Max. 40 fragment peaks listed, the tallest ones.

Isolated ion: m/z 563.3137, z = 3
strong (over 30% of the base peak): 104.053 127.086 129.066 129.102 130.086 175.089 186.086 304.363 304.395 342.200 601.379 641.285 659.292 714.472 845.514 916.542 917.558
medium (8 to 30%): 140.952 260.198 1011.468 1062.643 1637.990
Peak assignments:
  260.198 y2 +IK
  601.379 y5 +DLL
  714.472 y6 +I
  845.514 y7 +M
  916.542 y8 +A
  186.086 b2 +GQ
  659.292 b7
  129.102 y1-H2O
  130.086 y1-NH3
  641.285 b7-H2O
  342.200 internal IDL
  104.053 imm. M
Sequence: GQESTGVIAMIDLLIK (90%)
Elemental formula: C74H130N18O24S | Monoisotopic mass: 1686.9226 Da | Error: -2.0 ppm | Bonds covered: 7 of 15 | Protein match: Uncharacterized protein (PCOR1329_LOCUS66433, A0ABN9WDR3) | Residues: 601-616 | Precursor neutral mass: 1686.919 Da

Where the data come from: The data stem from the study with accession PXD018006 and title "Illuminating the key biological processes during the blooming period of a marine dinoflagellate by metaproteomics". Species: Prorocentrum donghaiense. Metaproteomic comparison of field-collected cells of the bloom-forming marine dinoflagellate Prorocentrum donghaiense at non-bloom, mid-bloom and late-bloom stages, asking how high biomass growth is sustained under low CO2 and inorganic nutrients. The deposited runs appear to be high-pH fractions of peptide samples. Recorded for this sample: material: cells (field phytoplankton); setting: coastal sea, dinoflagellate bloom area; extract: tryptic peptides, high-pH reversed-phase fraction. For digestion, trypsin was used. Precursors were fragmented using HCD; instrument: Q Exactive HF.